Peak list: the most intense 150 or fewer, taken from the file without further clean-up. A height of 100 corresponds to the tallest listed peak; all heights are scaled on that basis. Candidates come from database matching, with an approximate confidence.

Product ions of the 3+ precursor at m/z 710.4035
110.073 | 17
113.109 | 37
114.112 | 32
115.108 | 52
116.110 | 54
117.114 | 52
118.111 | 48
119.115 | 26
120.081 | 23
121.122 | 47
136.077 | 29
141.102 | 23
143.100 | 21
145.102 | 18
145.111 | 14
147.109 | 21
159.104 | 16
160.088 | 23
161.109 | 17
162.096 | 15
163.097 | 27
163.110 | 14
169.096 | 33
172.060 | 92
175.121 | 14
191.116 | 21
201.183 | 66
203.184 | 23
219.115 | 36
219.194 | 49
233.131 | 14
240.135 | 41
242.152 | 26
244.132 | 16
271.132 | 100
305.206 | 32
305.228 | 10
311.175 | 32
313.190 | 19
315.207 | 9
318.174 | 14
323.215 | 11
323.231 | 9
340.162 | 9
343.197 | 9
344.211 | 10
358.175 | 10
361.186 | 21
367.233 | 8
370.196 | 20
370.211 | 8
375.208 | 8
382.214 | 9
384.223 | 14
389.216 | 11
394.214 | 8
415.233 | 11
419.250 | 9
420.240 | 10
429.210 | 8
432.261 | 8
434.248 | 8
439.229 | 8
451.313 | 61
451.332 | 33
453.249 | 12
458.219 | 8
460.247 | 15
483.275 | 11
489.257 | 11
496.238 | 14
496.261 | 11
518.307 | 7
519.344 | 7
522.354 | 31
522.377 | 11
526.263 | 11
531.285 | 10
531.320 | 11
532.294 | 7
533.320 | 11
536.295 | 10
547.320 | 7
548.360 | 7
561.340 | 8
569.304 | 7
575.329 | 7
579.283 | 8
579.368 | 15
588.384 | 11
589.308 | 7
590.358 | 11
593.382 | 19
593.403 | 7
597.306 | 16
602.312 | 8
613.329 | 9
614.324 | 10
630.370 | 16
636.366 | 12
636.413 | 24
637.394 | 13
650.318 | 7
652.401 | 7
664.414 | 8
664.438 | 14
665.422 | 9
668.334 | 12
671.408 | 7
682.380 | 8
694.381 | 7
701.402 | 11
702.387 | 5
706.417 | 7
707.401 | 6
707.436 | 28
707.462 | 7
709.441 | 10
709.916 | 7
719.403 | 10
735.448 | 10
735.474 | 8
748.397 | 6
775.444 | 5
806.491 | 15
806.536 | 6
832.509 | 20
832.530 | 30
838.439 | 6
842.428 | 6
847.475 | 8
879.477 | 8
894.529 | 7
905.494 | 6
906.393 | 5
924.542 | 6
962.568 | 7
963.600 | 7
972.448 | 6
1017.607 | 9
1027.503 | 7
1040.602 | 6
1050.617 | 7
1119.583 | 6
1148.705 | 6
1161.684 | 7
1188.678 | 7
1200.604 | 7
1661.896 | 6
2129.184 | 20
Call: FAVAAVAAPAAATGGAPAAAAK[iTRAQ8plex], probability 99%
Chemical formula: C89[13C]7H157N26[15N]O27
Error: -2.8 ppm
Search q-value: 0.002
From protein: 60S acidic ribosomal protein P0 (Ahy_B06g085769, A0A444YVI6)
Protein positions: 278-299
Organism: Arachis hypogaea
Precursor neutral mass: 2128.189 Da
Order not shown by the fragments: F1-A2, V3-A4, V6-A7, P9-T13, G14-A16
Marked peaks:
| m/z | ion |
|---|---|
| 451.313 | y1 |
| 522.354 | y2 |
| 593.382 | y3 |
| 664.438 | y4 |
| 735.474 | y5 |
| 832.509 | y6 |
| 1017.607 | y9 |
| 219.115 | b2 |
| 389.216 | b4 |
| 460.247 | b5 |
| 630.370 | b7 |
| 701.402 | b8 |
| 191.116 | a2 |
| 432.261 | a5 |
| 113.109 | reporter ion |
| 114.112 | reporter ion |
| 115.108 | reporter ion |
| 116.110 | reporter ion |
| 117.114 | reporter ion |
| 118.111 | reporter ion |
| 119.115 | reporter ion |
| 121.122 | reporter ion |

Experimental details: In terms of species, the sample is from Arachis hypogaea. Sample details: run type: fraction series; material: shell; extract: high-pH reversed-phase peptide fraction; itraq channels: mixed treatment conditions. Digestion was done with trypsin. Spectra from TripleTOF 5600.